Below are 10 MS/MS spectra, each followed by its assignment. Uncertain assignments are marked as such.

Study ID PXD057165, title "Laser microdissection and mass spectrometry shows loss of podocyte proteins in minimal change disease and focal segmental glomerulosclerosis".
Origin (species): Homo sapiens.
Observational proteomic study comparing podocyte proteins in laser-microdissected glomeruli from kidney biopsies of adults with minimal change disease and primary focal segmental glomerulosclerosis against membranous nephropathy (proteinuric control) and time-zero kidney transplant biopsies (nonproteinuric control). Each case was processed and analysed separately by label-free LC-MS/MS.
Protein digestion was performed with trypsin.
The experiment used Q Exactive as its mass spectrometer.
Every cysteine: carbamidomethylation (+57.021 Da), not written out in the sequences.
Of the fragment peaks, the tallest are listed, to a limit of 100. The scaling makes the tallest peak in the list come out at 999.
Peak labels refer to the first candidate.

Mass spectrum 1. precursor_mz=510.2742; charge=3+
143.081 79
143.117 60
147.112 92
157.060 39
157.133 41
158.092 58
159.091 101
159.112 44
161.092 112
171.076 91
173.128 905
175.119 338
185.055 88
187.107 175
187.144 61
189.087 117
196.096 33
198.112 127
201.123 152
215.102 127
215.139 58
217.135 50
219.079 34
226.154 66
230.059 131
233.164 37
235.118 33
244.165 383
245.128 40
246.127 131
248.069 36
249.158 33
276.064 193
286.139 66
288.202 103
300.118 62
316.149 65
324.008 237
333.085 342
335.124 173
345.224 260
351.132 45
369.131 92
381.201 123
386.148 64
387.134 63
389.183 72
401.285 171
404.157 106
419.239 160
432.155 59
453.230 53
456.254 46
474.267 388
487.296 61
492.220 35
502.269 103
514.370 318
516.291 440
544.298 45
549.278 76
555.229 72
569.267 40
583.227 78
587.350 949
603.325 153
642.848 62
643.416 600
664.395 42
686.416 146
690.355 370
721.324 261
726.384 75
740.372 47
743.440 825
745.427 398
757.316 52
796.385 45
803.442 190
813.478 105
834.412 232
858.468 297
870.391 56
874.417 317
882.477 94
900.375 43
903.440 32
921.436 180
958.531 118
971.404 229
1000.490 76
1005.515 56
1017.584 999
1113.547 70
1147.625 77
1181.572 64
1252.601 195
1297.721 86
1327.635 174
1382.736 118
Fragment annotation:
y1 175.119
y3 419.239
y4 516.291
y5 603.325
y6 690.355
y7 803.442
y9 1005.515
y10 1147.625
y11²⁺ 642.848
b2 245.128
y1-NH3 158.092
a2 217.135
Rank 1: FPHK(me)AMISSPPFR
Est. probability: 0.40
Competing matches: none of these, probability 0.60

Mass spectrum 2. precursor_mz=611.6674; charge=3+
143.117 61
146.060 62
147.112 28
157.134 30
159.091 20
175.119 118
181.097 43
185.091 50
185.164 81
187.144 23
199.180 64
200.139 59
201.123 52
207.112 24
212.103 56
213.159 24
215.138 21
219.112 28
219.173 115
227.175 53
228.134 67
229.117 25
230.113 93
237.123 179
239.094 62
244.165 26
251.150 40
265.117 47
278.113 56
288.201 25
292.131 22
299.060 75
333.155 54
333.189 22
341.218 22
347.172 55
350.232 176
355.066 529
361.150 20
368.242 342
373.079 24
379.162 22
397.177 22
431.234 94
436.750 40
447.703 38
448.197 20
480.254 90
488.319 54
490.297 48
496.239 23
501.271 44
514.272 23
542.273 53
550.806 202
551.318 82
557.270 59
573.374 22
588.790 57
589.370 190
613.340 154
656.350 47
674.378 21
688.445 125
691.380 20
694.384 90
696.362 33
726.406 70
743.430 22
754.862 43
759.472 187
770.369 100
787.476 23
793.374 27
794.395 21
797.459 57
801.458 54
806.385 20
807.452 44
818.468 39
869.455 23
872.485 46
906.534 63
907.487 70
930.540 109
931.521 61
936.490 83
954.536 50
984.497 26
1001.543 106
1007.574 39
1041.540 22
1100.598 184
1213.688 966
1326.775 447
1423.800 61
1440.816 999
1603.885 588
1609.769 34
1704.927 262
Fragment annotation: none made
Rank 1: not identified

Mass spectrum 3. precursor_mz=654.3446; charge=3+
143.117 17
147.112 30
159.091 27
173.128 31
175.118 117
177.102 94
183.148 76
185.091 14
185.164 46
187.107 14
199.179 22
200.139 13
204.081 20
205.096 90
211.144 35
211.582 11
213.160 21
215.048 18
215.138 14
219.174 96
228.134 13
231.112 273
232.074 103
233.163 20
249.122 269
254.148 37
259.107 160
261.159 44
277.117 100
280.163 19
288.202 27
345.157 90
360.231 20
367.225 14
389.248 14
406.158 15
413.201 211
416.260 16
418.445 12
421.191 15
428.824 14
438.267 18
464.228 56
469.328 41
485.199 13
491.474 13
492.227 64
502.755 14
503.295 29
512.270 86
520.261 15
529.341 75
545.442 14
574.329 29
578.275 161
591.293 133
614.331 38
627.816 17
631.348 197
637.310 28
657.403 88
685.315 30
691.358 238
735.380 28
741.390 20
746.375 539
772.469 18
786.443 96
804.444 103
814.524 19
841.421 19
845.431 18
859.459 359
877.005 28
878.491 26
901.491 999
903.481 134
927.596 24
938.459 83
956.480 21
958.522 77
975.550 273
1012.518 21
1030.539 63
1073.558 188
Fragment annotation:
y1 175.118
y2 288.202
y3 389.248
y4 503.295
y5 631.348
y6 746.375
y7 859.459
y8 958.522
y9 1073.558
b2 232.074
b3 345.157
b4 492.227
b5 591.293
y5-NH3 614.331
a2 204.081
a4 464.228
internal PSID 413.201
internal CLF 421.191
internal PSIDV 512.270
Rank 1: ACLFVPSIDVLN(deam)QNTLR
Est. probability: 0.99
Chemical formula: C86H141N23O27S; Error: +1.6 ppm; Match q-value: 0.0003; Residues the ladder does not order: A1-C2, P6-I8

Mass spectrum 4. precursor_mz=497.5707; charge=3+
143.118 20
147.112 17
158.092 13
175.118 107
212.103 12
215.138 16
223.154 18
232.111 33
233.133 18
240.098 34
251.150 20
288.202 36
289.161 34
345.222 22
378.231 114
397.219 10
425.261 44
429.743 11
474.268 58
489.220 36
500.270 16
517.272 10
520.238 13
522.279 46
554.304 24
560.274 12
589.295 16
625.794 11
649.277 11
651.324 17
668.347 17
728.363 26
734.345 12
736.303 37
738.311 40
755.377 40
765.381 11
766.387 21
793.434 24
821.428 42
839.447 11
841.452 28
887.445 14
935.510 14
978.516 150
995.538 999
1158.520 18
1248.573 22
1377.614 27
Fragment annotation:
y1 175.118
y4 520.238
y5 649.277
y10²⁺ 560.274
y11 1248.573
y12 1377.614
y1-NH3 158.092
a2 215.138
Rank 1: LEEAEKAAD(me)ESER
Est. probability: 0.30
Competing matches: LEEAEK(me)AADESER, probability 0.05; none of these, probability 0.65

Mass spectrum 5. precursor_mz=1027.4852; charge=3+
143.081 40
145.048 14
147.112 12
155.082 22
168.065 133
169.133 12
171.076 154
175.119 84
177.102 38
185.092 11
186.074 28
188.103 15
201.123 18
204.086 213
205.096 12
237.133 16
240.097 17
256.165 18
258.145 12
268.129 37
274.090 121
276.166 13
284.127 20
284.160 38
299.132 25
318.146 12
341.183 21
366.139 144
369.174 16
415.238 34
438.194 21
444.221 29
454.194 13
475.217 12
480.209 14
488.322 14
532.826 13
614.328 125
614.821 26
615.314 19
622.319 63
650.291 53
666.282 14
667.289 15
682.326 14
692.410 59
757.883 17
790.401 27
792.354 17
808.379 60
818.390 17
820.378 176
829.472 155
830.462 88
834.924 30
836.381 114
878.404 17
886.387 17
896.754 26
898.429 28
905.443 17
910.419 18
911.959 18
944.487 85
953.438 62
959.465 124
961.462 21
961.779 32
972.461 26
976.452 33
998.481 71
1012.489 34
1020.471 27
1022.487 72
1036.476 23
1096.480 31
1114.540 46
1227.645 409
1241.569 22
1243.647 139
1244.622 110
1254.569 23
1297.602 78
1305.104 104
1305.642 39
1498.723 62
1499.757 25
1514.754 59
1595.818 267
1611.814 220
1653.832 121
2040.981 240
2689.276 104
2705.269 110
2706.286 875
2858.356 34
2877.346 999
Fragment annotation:
y1 175.119
y2 276.166
y4 488.322
y6 692.410
y7 829.472
y7²⁺ 415.238
y8 944.487
y11 1243.647
y11²⁺ 622.319
y14 1514.754
y14²⁺ 757.883
y15 1611.814
y16²⁺ 834.924
y19²⁺ 972.461
y20 2040.981
y26²⁺ 1305.104
y27 2706.286
b2 205.096
b3 318.146
y20-NH3²⁺ 1012.489
y27-NH3 2689.276
y29-H2O 2858.356
a2 177.102
internal P(ox)GP 268.129
internal PP(ox)GT 369.174
Rank 1: GFP(ox)GPP(ox)GP(ox)DGLPGSMGPP(ox)GTP(ox)SVDHGFLVTR
Est. probability: 0.35
Competing matches: GFP(ox)GPP(ox)GPDGLP(ox)GSMGPP(ox)GTP(ox)SVDHGFLVTR, probability 0.25; GFP(ox)GP(ox)P(ox)GPDGLPGSMGPP(ox)GTP(ox)SVDHGFLVTR, probability 0.05; none of these, probability 0.35

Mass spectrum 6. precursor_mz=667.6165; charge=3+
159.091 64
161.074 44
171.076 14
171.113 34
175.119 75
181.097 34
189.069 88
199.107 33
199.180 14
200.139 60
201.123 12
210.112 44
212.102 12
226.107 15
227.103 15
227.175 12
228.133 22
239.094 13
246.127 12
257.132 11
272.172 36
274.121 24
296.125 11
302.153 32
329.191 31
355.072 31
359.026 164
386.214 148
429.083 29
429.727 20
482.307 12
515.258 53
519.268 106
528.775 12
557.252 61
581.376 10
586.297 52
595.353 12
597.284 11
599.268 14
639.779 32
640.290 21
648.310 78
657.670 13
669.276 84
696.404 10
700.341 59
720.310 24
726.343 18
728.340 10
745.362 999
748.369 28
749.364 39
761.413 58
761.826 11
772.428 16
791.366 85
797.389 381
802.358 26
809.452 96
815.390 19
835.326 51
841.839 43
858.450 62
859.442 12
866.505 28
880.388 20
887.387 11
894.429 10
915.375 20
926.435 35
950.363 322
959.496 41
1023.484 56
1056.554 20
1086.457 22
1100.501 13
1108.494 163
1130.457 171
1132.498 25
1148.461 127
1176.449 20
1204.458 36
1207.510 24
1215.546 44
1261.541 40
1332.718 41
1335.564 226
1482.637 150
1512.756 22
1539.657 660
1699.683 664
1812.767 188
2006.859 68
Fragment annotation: none made
Rank 1: no peptide assigned

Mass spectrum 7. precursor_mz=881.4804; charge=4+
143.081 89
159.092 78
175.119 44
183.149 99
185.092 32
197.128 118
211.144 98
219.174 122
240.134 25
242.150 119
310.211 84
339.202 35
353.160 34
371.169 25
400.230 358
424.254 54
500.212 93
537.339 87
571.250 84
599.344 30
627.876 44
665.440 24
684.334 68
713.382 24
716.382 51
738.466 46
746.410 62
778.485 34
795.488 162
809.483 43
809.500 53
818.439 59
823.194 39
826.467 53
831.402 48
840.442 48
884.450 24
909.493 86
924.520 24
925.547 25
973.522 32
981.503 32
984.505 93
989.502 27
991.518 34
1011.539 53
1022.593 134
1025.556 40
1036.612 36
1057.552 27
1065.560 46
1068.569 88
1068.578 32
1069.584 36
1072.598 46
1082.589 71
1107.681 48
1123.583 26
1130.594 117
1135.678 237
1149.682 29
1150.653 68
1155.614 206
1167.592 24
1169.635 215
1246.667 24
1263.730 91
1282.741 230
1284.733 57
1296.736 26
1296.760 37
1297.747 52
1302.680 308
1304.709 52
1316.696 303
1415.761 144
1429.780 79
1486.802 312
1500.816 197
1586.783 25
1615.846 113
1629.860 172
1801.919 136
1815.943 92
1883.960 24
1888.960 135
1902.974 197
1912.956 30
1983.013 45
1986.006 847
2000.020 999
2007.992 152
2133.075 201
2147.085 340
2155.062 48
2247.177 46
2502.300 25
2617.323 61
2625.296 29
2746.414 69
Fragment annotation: none made
Rank 1: not identified

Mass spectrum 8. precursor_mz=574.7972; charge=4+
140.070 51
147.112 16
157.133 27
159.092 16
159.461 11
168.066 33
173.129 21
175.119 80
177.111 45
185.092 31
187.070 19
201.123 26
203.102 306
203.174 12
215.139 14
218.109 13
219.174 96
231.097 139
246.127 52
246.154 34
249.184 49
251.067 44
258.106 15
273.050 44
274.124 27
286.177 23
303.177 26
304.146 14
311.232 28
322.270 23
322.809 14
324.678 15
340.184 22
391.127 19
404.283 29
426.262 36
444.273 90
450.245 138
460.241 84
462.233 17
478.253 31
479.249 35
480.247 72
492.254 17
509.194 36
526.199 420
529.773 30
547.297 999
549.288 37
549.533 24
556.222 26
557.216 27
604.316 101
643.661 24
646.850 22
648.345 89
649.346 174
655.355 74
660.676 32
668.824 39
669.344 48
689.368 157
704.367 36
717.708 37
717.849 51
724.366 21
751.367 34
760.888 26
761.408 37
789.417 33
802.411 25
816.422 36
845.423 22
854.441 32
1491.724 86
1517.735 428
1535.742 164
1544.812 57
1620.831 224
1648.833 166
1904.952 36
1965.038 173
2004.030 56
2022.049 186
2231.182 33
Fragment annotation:
y1 175.119
y2 303.177
y3 450.245
y4 547.297
y5 648.345
y5²⁺ 324.678
y17³⁺ 689.368
y18⁴⁺ 549.533
b2 231.097
b3 391.127
b12²⁺ 717.849
b13 1535.742
b14 1648.833
b13-H2O 1517.735
a2 203.102
a14 1620.831
internal LT 215.139
internal CI-CO 246.127
internal CI 274.124
Rank 1: TECIKPVVQEVLTITPFQR with a calcium ion in place of two protons (+37.947 Da); the site is not settled
Est. probability: 0.90

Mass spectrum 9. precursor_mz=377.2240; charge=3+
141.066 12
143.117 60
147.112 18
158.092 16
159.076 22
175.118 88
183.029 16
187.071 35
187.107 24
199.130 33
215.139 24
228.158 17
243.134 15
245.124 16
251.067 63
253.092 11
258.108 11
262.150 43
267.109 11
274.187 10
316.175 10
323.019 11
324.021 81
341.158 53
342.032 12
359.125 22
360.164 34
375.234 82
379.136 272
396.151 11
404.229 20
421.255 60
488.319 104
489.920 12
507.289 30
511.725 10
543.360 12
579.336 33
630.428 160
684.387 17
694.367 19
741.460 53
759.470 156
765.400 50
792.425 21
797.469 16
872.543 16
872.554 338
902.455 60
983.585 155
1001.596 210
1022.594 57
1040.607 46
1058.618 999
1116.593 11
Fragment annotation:
y1 175.118
y2 262.150
y3 375.234
y4 488.319
y5 630.428
y6 759.470
y7 872.554
y8 1001.596
y9 1058.618
b3 258.108
y1-NH3 158.092
y2-NH3 245.124
y6-H2O 741.460
y8-H2O 983.585
y9-H2O 1040.607
internal GE-CO 159.076
internal GE 187.071
internal EL-CO 215.139
internal EL 243.134
Rank 1: AGELEK(me)IISR
Est. probability: 0.90
Chemical formula: C49H88N14O16; Error: -0.1 ppm; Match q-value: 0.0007; Residues the ladder does not order: none

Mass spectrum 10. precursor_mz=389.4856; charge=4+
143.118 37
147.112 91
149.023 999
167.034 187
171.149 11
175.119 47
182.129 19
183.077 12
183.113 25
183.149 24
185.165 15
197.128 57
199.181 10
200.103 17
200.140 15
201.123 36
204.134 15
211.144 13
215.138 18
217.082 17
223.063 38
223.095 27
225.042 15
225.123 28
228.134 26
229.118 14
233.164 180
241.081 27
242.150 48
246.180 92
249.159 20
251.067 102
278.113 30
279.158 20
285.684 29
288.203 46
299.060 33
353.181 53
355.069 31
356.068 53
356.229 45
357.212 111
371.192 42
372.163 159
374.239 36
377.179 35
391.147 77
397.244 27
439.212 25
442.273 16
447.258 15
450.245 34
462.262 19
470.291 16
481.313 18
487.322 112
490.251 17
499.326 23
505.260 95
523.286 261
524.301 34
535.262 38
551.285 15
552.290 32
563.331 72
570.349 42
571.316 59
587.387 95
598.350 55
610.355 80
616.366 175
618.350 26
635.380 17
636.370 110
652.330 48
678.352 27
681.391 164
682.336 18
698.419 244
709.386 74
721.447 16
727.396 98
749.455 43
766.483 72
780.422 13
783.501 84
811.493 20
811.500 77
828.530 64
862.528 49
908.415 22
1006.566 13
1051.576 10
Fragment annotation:
y1 147.112
y2 246.180
y3 374.239
y4 487.322
y5 616.366
b4 499.326
b5²⁺ 285.684
b6 698.419
b7 811.500
y3-H2O 356.229
y3-NH3 357.212
y5-H2O 598.350
y6-NH3 727.396
b4-H2O 481.313
b6-NH3 681.391
b9-NH3 1051.576
internal LQE-H2O 353.181
internal LQE 371.192
Rank 1: K(me)KVEAQLQELQVK
Est. probability: 0.70
Competing matches: KK(me)VEAQLQELQVK, probability 0.15; none of these, probability 0.15